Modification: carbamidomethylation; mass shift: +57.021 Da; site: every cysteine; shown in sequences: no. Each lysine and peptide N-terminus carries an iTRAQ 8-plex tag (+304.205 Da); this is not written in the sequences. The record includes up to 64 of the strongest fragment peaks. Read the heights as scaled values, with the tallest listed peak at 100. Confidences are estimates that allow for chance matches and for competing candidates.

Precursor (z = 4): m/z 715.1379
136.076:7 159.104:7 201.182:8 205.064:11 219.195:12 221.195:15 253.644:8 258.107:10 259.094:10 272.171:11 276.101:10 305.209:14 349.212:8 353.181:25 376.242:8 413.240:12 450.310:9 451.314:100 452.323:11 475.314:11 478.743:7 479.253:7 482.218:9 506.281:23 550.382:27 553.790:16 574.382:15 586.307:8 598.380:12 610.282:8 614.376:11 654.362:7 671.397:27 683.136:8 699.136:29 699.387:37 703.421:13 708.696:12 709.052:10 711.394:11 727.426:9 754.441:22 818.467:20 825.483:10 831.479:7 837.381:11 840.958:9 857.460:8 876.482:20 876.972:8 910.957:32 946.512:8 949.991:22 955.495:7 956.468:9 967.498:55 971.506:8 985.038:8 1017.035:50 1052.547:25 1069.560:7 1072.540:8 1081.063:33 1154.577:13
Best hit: AVVEQQM[+15.9949]ADLSRGDLVAGM[+15.9949]VK
Conf.: firm
Calculated monoisotopic mass: 2856.5299 Da
Mass error: -2.6 ppm
Backbone bonds with an ion: 15 of 20
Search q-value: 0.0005
Protein match: S1 motif domain-containing protein (PHATRDRAFT_10847, B7FU58)
Protein's organism: Phaeodactylum tricornutum
Observed mass: 2856.522 Da
Peak annotations: 451.314: y1; 967.498: b15++; 1017.035: b16++; 699.387: parent-CH4SO++++ iso1; 1081.063: b18++; 910.957: b14++; 699.136: parent-CH4SO++++; 550.382: y2; 1052.547: b17++; 949.991: y15++; 754.441: y4; 876.482: y14++; 574.382: b3; 305.209: whole tag; 703.421: b4; 1154.577: b19++; 413.240: y5++; 475.314: b2; 205.064: int(GM[+15.9949]); 258.107: int(EQ); 825.483: y5; 276.101: int(QM[+15.9949]); 840.958: y13++; 1072.540: b18-NH3++; 349.212: y3++; 376.242: b1; 831.479: b5; 1069.560: y17-NH3++

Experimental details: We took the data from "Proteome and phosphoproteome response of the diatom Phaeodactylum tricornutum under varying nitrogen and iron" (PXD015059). This one is from Phaeodactylum tricornutum. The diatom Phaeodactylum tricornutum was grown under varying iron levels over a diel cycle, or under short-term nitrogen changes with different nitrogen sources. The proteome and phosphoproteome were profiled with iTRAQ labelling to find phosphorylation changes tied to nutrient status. Recorded for this sample: material: cells. Protein digestion was performed with trypsin. Acquisition was done on LTQ Orbitrap Velos.